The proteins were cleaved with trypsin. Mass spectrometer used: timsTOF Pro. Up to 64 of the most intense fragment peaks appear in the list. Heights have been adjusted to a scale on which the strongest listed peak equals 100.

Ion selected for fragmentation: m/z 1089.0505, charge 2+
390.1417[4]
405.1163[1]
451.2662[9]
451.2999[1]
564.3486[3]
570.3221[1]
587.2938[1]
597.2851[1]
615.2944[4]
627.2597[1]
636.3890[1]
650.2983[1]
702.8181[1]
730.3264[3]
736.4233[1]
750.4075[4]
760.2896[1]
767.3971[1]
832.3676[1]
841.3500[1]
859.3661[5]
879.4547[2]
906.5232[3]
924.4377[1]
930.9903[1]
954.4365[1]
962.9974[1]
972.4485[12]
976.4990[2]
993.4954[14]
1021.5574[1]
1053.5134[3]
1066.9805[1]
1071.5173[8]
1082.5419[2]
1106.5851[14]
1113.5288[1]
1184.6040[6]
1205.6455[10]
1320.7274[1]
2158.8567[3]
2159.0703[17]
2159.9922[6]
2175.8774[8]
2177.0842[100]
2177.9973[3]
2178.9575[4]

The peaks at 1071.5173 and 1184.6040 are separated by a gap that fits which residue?
The gap comes to 113.0867. The residue that fits is leucine or isoleucine (L/I), residue mass 113.0841.

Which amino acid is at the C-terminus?
R, arginine.

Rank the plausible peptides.
  VADDTLDEIVINEDAIYLR	0.99

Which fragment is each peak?
451.27 (y3), 564.35 (y4), 597.29 (b6-H2O), 615.29 (b6), 730.33 (b7), 750.41 (y6), 841.35 (b8-H2O), 859.37 (b8), 879.45 (y7), 954.44 (b9-H2O), 972.45 (b9), 993.50 (y8), 1053.51 (b10-H2O), 1071.52 (b10), 1106.59 (y9), 1184.60 (b11), 1205.65 (y10), 2177.08 (precursor)

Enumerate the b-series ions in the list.
b6, b7, b8, b9, b10 and b11.

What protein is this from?
Complement component 4 (A0A8C1ZHZ7, Cyprinus carpio), residues 746 to 764 (not unique: other genes encoding it, 7).

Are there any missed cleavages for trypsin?
None present.